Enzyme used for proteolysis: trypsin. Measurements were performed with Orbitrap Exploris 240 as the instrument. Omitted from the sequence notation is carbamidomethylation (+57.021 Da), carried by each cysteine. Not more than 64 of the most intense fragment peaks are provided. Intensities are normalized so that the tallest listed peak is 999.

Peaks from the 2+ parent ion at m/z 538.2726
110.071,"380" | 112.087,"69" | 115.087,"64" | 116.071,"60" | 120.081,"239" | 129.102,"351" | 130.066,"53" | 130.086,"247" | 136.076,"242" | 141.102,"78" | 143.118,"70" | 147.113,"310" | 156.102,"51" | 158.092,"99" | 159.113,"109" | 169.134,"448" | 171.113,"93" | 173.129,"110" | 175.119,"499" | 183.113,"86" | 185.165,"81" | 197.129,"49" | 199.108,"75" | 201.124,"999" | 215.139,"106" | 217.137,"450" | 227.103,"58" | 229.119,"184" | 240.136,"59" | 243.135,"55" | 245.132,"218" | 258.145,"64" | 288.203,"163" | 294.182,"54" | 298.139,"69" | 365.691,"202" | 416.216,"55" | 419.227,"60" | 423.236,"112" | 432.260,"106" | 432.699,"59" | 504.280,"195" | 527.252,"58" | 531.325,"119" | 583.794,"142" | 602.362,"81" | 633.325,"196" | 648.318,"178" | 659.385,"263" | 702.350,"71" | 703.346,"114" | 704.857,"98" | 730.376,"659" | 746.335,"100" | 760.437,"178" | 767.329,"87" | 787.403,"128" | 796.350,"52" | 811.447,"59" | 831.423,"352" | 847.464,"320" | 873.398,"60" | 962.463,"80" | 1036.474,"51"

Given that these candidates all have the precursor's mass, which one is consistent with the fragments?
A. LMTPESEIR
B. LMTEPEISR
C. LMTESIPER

A fits best.

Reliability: 90%
Annotation:
y(6): 730.376
y(1): 175.119
a(2): 217.137
y(7): 831.423
b(2): 245.132
y(6)²⁺: 365.691
y(5): 633.325
y(4): 504.280
y(2): 288.203
y(1)-NH3: 158.092
y(8): 962.463
immonium R-NH3: 112.087
y(7)²⁺: 416.216
Likely co-fragmented peptide: DLSTGAVSAVR/2 at m/z 538.29, with b(2) 229.119, y(4) 432.260, y(5) 531.325, y(6) 602.362, y(7) 659.385, y(8) 760.437, y(9) 847.464